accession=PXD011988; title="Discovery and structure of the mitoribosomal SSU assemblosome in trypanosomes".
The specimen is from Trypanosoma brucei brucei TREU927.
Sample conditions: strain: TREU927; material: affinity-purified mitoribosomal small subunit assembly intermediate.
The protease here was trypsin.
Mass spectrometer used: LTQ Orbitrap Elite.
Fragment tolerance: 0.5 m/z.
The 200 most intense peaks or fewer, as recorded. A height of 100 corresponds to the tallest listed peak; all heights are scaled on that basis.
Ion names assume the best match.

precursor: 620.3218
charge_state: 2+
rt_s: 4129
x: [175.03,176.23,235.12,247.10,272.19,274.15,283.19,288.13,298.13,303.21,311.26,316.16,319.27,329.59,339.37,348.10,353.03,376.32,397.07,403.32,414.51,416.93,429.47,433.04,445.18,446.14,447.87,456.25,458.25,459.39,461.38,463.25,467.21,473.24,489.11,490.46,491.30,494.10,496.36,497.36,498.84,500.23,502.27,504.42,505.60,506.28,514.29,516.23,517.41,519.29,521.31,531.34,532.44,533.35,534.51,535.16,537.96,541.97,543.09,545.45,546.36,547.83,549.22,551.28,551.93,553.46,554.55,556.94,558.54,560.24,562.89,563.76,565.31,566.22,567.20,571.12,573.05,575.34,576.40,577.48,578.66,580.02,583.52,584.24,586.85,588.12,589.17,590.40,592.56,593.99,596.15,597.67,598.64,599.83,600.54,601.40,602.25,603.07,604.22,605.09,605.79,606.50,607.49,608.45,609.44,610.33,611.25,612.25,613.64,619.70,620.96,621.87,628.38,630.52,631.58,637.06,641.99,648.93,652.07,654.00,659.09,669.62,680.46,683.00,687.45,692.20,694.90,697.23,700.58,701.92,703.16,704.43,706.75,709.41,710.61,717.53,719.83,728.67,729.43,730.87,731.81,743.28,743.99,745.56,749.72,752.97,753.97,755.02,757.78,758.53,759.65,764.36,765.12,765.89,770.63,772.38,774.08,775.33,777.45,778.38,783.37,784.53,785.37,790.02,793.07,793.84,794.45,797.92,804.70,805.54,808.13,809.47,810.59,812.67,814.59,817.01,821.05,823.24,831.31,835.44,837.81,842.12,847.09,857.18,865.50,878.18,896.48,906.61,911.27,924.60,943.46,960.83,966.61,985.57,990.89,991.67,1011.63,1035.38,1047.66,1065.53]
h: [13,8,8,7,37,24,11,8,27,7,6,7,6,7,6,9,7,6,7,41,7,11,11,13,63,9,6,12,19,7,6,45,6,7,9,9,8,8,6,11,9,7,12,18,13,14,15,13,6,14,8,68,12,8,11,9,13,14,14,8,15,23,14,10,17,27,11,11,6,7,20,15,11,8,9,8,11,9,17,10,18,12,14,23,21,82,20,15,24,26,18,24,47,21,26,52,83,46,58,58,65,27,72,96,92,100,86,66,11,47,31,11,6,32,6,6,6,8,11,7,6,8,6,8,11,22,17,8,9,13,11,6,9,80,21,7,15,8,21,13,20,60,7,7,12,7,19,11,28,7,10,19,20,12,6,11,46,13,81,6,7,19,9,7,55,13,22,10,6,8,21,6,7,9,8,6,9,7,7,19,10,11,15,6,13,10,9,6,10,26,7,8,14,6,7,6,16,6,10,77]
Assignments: 274.15 y2, 403.32 y3, 531.34 y4, 630.52 y5, 777.45 y6, 924.60 y7, 1011.63 y8, 316.16 b3, 463.25 b4, 610.33 b5, 709.41 b6, 1065.53 b9, 514.29 y4-NH3, 906.61 y7-H2O, 298.13 b3-H2O, 445.18 b4-H2O, 288.13 a3, 809.47 a7, 446.14 b4-H2O 13C, 532.44 y4 13C, 631.58 y5 13C, 710.61 b6 13C, 778.38 y6 13C
Best match: [Acetyl]-SVSFFVQEVR (99%)
Mods: acetylation on the N-terminus
Mass error: -0.4 ppm
Cleavages seen: 8 of 9
From protein: Uncharacterized protein (Tb10.6k15.0400, Q389Y7)
Taxon: Trypanosoma brucei
Residues the ladder does not order: S1-V2